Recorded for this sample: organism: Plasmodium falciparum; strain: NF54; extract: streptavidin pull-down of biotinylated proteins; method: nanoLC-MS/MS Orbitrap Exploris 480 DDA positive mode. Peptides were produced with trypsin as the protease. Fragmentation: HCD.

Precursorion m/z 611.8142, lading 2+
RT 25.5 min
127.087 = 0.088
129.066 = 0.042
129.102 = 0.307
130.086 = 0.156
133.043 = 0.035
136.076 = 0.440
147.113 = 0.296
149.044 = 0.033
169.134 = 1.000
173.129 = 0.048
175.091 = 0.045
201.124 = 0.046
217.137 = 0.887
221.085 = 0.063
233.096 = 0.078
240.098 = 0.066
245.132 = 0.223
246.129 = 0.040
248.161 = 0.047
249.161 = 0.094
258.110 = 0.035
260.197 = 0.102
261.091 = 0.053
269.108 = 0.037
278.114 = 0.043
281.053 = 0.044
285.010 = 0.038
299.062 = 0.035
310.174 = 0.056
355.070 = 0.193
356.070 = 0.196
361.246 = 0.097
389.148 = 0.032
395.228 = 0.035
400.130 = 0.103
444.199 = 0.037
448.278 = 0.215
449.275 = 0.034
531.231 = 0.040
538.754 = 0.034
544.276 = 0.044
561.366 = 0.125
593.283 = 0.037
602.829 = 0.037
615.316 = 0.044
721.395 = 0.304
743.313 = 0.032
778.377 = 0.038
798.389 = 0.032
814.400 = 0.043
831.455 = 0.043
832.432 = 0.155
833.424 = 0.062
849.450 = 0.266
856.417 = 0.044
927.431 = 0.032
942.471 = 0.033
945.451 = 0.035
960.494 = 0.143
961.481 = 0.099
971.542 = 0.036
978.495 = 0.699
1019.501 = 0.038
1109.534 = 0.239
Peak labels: 147.113 -> y1 +K; 260.197 -> y2 +L; 361.246 -> y3 +T; 448.278 -> y4 +S; 561.366 -> y5 +L; 721.395 -> y6 +C[Carbamidomethyl]; 849.450 -> y7 +Q; 978.495 -> y8 +E; 1109.534 -> y9 +M; 245.132 -> b2 +LM; 129.102 -> y1-H2O; 130.086 -> y1-NH3; 832.432 -> y7-NH3; 217.137 -> a2; 173.129 -> int LS-CO; 201.124 -> int LS; 233.096 -> int ME-CO; 240.098 -> int EQ-H2O; 258.110 -> int EQ; 261.091 -> int ME; 389.148 -> int MEQ; 133.043 -> imm C(cam)
Hits: {"LMEQC[Carbamidomethyl]LSTLK": "99%"}
Mods: carbamidomethylation on C5; Formula: C51H91N13O17S2; Bond coverage: 9 of 9; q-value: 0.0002